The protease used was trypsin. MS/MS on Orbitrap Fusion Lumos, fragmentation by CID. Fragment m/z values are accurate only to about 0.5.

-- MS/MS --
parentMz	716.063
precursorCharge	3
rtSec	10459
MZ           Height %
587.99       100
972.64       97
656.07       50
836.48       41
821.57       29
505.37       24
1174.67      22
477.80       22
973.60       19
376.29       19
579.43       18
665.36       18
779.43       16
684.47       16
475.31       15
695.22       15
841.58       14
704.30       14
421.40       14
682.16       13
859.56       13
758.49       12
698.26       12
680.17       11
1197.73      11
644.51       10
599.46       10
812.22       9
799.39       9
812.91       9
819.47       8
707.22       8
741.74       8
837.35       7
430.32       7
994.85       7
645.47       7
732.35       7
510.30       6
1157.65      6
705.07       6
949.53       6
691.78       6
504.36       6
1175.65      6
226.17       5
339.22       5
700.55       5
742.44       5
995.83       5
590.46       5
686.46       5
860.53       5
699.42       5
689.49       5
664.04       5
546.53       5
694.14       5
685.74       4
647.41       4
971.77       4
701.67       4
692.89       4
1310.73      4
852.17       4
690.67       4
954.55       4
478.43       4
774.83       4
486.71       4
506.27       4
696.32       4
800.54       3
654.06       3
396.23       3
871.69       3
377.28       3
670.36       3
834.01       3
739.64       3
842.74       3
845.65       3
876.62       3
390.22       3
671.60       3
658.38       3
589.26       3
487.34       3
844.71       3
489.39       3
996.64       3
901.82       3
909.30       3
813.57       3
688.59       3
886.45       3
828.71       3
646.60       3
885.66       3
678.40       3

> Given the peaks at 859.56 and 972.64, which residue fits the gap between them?
Observed 113.08, residue mass 113.08, matched to leucine or isoleucine (L/I).

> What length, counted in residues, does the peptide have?
Peptide length = 15 residues.

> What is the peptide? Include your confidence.
[TMT6plex]-PNGFITLPQLGNC[Carbamidomethyl]EK[TMT6plex]
Assignment confidence: 0.99

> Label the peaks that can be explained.
376.29 is y1, 377.28 is y1 M+1, 475.31 is y6^2, 477.80 is b7-H2O^2, 505.37 is y2, 506.27 is y2 M+1, 587.99 is y8^2, 599.46 is b9^2, 644.51 is y9^2, 656.07 is b10^2, 665.36 is y3, 684.47 is b11^2, 695.22 is y10^2, 758.49 is b5, 779.43 is y4, 819.47 is y5-NH3, 821.57 is b13^2, 836.48 is y5, 837.35 is y5 M+1, 841.58 is b6-H2O, 842.74 is b6-H2O M+1, 859.56 is b6, 860.53 is b6 M+1, 949.53 is y6, 972.64 is b7, 973.60 is b7 M+1, 1174.67 is y8, 1175.65 is y8 M+1, 1197.73 is b9, 1310.73 is b10

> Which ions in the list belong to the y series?
y1, y2, y3, y4, y5, y6, y8, y9 and y10.